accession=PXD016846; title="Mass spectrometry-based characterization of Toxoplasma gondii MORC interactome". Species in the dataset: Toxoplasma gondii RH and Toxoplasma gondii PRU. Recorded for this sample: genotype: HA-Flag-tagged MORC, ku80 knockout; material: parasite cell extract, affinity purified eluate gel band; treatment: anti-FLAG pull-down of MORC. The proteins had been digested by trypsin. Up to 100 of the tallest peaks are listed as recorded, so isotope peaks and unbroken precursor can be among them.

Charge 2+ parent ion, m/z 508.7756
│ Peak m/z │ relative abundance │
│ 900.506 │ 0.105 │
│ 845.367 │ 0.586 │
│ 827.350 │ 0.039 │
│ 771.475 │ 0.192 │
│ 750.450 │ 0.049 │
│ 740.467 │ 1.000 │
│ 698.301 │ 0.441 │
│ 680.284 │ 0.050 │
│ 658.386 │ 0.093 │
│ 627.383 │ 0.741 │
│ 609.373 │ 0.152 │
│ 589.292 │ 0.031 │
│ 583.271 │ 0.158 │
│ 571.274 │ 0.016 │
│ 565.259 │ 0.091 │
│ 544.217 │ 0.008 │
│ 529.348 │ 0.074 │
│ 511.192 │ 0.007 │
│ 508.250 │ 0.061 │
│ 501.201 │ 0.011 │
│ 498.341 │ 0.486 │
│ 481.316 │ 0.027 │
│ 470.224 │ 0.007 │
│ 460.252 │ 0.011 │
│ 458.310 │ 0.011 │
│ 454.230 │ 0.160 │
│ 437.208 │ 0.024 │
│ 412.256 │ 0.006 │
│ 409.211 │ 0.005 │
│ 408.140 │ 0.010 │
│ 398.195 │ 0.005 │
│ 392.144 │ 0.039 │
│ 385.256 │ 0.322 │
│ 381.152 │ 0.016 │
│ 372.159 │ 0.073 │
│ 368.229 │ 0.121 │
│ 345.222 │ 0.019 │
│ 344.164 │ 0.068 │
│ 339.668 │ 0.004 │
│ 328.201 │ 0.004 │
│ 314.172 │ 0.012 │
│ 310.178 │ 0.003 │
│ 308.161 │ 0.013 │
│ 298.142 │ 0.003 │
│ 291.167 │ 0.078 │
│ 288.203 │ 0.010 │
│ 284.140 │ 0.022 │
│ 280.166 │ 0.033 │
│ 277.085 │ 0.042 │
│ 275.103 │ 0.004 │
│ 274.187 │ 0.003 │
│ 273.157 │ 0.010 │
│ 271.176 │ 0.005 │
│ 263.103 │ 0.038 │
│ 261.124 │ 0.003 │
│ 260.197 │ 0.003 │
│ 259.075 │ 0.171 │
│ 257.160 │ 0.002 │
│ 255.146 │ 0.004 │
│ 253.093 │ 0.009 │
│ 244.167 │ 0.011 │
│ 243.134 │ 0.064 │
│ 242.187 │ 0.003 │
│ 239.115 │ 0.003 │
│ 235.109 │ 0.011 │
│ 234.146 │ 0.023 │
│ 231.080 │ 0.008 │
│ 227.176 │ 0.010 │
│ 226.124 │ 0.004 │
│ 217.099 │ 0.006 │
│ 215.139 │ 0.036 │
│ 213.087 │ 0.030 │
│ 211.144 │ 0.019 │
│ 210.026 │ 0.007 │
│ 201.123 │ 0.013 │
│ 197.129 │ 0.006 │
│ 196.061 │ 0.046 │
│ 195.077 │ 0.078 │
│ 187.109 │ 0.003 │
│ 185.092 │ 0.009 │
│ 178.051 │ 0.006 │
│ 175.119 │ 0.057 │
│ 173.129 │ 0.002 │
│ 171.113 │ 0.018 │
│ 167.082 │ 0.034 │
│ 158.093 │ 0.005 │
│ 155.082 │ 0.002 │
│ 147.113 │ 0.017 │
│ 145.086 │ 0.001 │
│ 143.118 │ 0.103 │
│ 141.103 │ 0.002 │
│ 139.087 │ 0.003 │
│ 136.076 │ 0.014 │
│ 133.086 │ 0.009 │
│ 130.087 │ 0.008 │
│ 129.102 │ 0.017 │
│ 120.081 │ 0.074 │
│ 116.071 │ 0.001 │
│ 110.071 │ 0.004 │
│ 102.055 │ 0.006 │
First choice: EM(ox)IELPLR (99%)
Modifications: oxidation on M2
Elemental formula: C44H77N11O14S
Calculated mass: 1015.5372 Da
Error: -0.6 ppm
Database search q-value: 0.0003
Residues whose order the peaks leave open: E1-M2
Labelled peaks: 175.12 -> y1, 288.20 -> y2, 385.26 -> y3, 498.34 -> y4, 627.38 -> y5, 740.47 -> y6, 277.09 -> b2, 158.09 -> y1-NH3, 271.18 -> y2-NH3, 368.23 -> y3-NH3, 481.32 -> y4-NH3, 609.37 -> y5-H2O, 213.09 -> b2-CH4SO, 259.08 -> b2-H2O, 372.16 -> b3-H2O, 501.20 -> b4-H2O, 102.06 -> a1, 211.14 -> internal LP, 215.14 -> internal IE-CO, 243.13 -> internal IE
Further peaks fit a co-eluting peptide: GLFDEYGSK/2 at m/z 508.24, with 147.11 -> y1, 171.11 -> b2, 234.15 -> y2, 291.17 -> y3, 454.23 -> y4, 583.27 -> y5, 698.30 -> y6, 845.37 -> y7